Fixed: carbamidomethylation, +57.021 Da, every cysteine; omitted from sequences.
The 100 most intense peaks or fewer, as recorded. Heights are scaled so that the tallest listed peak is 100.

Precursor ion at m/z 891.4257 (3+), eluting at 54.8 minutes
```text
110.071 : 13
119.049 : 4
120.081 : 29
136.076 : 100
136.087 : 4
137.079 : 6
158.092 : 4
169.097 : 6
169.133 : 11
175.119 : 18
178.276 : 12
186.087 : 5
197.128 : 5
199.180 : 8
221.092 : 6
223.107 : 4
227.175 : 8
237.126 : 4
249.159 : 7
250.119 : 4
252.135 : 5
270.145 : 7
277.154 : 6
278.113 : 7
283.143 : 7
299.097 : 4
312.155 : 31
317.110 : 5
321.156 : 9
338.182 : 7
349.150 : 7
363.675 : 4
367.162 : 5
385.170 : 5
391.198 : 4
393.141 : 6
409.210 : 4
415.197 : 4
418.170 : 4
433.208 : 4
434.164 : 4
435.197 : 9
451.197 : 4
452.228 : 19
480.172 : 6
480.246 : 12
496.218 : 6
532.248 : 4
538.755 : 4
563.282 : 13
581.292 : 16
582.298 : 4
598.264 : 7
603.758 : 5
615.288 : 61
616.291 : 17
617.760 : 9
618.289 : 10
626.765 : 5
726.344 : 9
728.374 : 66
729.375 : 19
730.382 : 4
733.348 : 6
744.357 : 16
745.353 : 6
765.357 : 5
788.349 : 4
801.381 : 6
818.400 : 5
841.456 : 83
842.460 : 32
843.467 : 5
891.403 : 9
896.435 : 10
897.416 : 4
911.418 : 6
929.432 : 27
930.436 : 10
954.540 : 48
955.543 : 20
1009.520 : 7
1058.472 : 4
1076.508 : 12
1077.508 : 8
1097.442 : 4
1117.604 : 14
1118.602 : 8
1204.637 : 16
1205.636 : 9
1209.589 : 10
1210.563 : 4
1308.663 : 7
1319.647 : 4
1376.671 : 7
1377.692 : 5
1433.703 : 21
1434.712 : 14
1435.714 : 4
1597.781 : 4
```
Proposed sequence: PVDPATYGQFYGGDSYIILYNYR
Probability: 0.99
PTMs: none
Molecular formula: C126H174N28O37
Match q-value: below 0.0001
Measured neutral mass: 2671.255 Da
Specificity: one end was not made by the enzyme
Order taken from the database: P1-V2, G13-D14
Peak assignments:
* 175.12 = y1
* 338.18 = y2
* 452.23 = y3
* 615.29 = y4
* 728.37 = y5
* 841.46 = y6
* 954.54 = y7
* 1117.60 = y8
* 1204.64 = y9
* 1376.67 = y11
* 1433.70 = y12
* 197.13 = b2
* 312.16 = b3
* 409.21 = b4
* 480.25 = b5
* 581.29 = b6
* 744.36 = b7
* 801.38 = b8
* 929.43 = b9
* 1076.51 = b10
* 158.09 = y1-NH3
* 321.16 = y2-NH3
* 435.20 = y3-NH3
* 598.26 = y4-NH3
* 391.20 = b4-H2O
* 563.28 = b6-H2O
* 726.34 = b7-H2O
* 911.42 = b9-H2O
* 169.13 = a2
* 169.10 = int. PA
* 186.09 = int. GQ
* 199.18 = int. II-CO
* 221.09 = int. YG
* 227.18 = int. II
* 249.16 = int. YI-CO
* 250.12 = int. YN-CO
* 252.14 = int. PAT-H2O
* 270.15 = int. PAT
* 277.15 = int. YI
* 278.11 = int. YN
* 317.11 = int. GGDS
* 349.15 = int. YGQ
* 385.17 = int. DPAT
* 393.14 = int. YGGD
* 433.21 = int. PATY
* 496.22 = int. YGQF
* 618.29 = int. PATYGQ
* 120.08 = Imm-F
* 136.08 = Imm-Y
* 137.08 = Imm-Y 13C
* 582.30 = b6 13C
* 616.29 = y4 13C
* 729.38 = y5 13C
* 730.38 = y5 13C2
* 745.35 = b7 13C
* 842.46 = y6 13C
* 843.47 = y6 13C2
* 930.44 = b9 13C
* 955.54 = y7 13C
* 1077.51 = b10 13C
* 1118.60 = y8 13C
* 1205.64 = y9 13C
* 1434.71 = y12 13C
* 1435.71 = y12 13C2

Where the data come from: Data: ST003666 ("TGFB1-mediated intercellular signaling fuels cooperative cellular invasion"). This sample is of Homo sapiens origin. Sample details: material: conditioned medium; strain: follower subpopulation. Protein digestion was performed with trypsin. The measurements used Thermo Orbitrap Fusion Lumos Tribrid as the mass spectrometer and HCD for fragmentation.